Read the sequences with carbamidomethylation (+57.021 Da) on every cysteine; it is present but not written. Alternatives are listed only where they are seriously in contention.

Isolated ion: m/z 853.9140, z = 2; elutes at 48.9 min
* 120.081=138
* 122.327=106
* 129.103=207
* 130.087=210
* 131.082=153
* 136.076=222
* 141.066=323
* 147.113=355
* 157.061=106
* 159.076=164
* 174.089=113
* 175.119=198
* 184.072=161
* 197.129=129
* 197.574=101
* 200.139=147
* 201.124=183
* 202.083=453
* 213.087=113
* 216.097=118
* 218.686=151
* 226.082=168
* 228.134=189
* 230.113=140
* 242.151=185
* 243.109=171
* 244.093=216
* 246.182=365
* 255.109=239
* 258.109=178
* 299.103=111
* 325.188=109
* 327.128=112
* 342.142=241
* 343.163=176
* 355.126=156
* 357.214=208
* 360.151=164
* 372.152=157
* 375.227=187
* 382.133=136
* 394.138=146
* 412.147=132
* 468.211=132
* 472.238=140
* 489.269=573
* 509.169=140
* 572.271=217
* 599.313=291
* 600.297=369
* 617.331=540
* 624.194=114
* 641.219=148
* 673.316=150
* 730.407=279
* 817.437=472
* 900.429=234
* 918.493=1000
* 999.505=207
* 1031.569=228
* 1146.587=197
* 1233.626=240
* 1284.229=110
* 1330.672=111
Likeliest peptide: GTNSNSDITSIQNEVK (99%)
Modified residues: none | Explained intensity: 69% | Bonds covered: 13 of 15 | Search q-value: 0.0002 | Precursor neutral mass: 1705.813 Da | Order not fixed by the main ion series: G1-T2, N3-S4
Matched peaks: 129.103 is y1-H2O, 130.087 is y1-NH3, 131.082 is a2, 141.066 is b2-H2O, 147.113 is y1, 159.076 is b2, 174.089 is int(NS-CO), 184.072 is int(NS-H2O), 201.124 is int(SI), 202.083 is int(NS), 216.097 is int(TN), 226.082 is int(NE-H2O), 242.151 is int(IQ), 243.109 is int(QN), 244.093 is int(NE), 246.182 is y2, 255.109 is b3-H2O, 342.142 is b4-H2O, 343.163 is int(NEV), 357.214 is y3-H2O, 360.151 is b4, 372.152 is int(QNE), 375.227 is y3, 472.238 is y4-NH3, 489.269 is y4, 599.313 is y5-H2O, 600.297 is y5-NH3, 617.331 is y5, 730.407 is y6, 817.437 is y7, 918.493 is y8, 1031.569 is y9, 1146.587 is y10, 1233.626 is y11, 1330.672 is y12-NH3

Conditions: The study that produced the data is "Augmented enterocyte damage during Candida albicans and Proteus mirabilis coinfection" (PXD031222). The study covers Candida albicans and Proteus mirabilis HI4320. Conditions of this sample: strain: HI4320; medium: KBM cell culture medium; treatment: none (unconditioned medium); time: 5 h. The digestion used trypsin. Mass spectrometer: Q Exactive HF.